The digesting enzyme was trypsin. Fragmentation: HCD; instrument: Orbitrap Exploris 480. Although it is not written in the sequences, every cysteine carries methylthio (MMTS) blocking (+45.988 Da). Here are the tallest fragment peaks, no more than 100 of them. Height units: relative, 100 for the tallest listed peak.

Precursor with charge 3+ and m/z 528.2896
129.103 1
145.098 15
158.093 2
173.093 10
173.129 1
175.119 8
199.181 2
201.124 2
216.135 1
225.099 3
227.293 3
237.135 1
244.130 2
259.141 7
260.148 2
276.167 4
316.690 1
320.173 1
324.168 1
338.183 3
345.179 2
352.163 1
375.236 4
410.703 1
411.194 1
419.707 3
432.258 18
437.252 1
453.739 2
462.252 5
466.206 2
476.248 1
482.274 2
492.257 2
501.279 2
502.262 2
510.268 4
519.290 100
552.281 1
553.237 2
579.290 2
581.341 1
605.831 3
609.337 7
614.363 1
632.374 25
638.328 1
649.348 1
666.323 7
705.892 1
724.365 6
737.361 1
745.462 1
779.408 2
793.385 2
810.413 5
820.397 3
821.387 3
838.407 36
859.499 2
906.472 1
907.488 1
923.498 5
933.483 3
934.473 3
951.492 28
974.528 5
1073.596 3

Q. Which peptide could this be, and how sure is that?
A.
- TALSHVDNLISGVTR (prob. 0.99)

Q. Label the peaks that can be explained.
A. y1 = 175.119 | y2 = 276.167 | y3 = 375.236 | y4 = 432.258 | y5 = 519.290 | y5 2+ = 260.148 | y6 = 632.374 | y6 2+ = 316.690 | y7 = 745.462 | y8 = 859.499 | y9 = 974.528 | y10 = 1073.596 | y11 2+ = 605.831 | y12 2+ = 649.348 | y13 2+ = 705.892 | b2 = 173.093 | b5 = 510.268 | b6 = 609.337 | b7 = 724.365 | b8 = 838.407 | b8 2+ = 419.707 | b9 = 951.492 | b9 2+ = 476.248 | y1-NH3 = 158.093 | y2-NH3 = 259.141 | y5-H2O = 501.279 | y5-NH3 = 502.262 | y6-H2O = 614.363 | b5-H2O = 492.257 | b8-H2O = 820.397 | b8-NH3 = 821.387 | b8-H2O 2+ = 410.703 | b8-NH3 2+ = 411.194 | b9-H2O = 933.483 | b9-NH3 = 934.473 | a2 = 145.098 | a5 = 482.274 | a6 = 581.341 | a8 = 810.413 | a9 = 923.498 | LS-CO internal = 173.129 | LS internal = 201.124 | SH internal = 225.099 | HV internal = 237.135 | SGV internal = 244.130 | LSH-H2O internal = 320.173 | SHV internal = 324.168 | LSH internal = 338.183 | SGVT internal = 345.179 | HVD internal = 352.163 | LSHV internal = 437.252 | HVDN internal = 466.206

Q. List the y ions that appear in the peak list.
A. y1, y2, y3, y4, y5, y6, y7, y8, y9, y10, y11, y12 and y13.